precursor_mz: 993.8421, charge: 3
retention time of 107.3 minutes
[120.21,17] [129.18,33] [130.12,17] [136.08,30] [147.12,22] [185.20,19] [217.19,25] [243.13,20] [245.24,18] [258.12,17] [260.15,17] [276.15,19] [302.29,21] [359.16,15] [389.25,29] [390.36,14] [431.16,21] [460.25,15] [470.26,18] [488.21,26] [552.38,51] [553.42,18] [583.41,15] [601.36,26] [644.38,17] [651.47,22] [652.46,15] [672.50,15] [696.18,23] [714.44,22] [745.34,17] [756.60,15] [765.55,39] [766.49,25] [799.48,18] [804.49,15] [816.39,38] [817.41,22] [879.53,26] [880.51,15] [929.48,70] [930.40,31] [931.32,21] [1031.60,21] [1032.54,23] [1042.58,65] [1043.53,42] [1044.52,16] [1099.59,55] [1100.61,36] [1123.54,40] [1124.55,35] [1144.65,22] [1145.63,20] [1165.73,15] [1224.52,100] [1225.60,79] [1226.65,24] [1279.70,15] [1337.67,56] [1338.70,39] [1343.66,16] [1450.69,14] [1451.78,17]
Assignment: YSQTHQAILGPFGELLTEDDLVYLEK
Estimated confidence: confident, 99%
PTMs: none | Molecular formula: C136H207N31O44 | Theoretical neutral mass: 2978.4913 Da | Share of listed intensity explained: 65% | Bonds covered: 16 of 25 | Protein: Espin-like protein (ESPNL, Q6ZVH7) | Protein positions: 487-512 | Organism: Homo sapiens | Order not fixed by the main ion series: Y1-Q6, P11-F12, G13-E14, E18-D19, D20-L21
Fragment ions: 1224.52: y10, 1225.60: y10 iso1, 929.48: b8, 1042.58: b9, 1337.67: y11, 1099.59: b10, 552.38: y4, 1043.53: b9 iso1, 1123.54: y9, 765.55: b14++, 1338.70: y11 iso1, 816.39: b7, 1100.61: b10 iso1, 1124.55: y9 iso1, 129.18: y1-H2O, 930.40: b8 iso1, 136.08: immonium Y, 389.25: y3, 879.53: y7, 651.47: y5, 147.12: y1, 817.41: b7 iso1, 276.15: y2, 553.42: y4 iso1, 120.21: immonium F, 745.34: b6, 258.12: y2-H2O, 1343.66: b12, 880.51: y7 iso1, 756.60: b14-H2O++, 672.50: b12++, 1450.69: y12

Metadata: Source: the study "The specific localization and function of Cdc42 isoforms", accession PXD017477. Sample species: Homo sapiens. Recorded for this sample: strain: HEK; material: cell lysate; extract: GFP-Trap immunoprecipitation, on-bead trypsin/LysC digest; time: 2 days after transfection. Enzyme: trypsin. The measurements used Orbitrap Fusion as the mass spectrometer and HCD for fragmentation. Low-resolution MS/MS; allow 0.5 m/z on fragment masses.